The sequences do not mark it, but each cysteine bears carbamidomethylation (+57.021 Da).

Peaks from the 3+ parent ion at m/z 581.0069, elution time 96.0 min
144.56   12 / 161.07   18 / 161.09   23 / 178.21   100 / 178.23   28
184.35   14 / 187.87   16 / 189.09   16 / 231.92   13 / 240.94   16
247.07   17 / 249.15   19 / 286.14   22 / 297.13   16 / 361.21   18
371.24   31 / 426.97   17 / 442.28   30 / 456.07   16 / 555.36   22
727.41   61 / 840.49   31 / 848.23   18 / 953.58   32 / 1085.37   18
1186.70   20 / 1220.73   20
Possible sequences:
  STMLK(gg)LLLGDLAPVR (prob. 99%)
Cleavages seen: 7 of 14
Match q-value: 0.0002
Precursor neutral mass: 1739.999 Da
Peak identities: a(2) at 161.09; b(2) at 189.09; internal LGD at 286.14; y(3) at 371.24; y(4) at 442.28; y(5) at 555.36; y(7) at 727.41; y(8) at 840.49; y(9) at 953.58

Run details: This one is from Homo sapiens. Sample details: strain: HEK293T; material: cells; genotype: mysterin RZ finger mutant (H4509A) overexpression; extract: K-ε-GG ubiquitin remnant peptide enrichment. Protein digestion was performed with trypsin. MS/MS on Orbitrap Fusion Lumos, fragmentation by HCD.